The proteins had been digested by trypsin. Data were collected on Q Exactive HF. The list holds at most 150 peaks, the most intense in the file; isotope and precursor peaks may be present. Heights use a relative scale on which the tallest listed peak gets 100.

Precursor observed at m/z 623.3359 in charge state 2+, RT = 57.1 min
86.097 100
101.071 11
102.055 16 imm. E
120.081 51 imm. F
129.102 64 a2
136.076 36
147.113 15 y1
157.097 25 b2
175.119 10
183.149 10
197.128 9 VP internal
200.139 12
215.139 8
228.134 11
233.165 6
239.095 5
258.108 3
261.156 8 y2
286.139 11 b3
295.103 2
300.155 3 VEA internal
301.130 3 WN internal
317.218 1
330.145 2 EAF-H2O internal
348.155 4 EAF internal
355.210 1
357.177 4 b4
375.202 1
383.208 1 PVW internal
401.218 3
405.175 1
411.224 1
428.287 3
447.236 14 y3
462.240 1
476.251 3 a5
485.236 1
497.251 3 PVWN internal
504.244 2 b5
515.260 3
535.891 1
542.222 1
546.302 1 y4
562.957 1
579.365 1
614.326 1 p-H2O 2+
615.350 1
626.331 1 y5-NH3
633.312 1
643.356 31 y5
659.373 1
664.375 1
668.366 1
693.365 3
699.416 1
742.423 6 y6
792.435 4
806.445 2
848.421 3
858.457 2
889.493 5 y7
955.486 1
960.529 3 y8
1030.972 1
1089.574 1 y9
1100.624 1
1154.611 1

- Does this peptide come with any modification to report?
  No reportable modification.

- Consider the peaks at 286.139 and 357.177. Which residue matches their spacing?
  The spacing of 71.038 matches alanine (A), whose residue mass is 71.037.

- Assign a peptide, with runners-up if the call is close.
  * GVEAFVPVWNK | 99%

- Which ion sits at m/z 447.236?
  The signal at m/z 447.236 is annotated y3: the last 3 residues (WNK), charge 1+.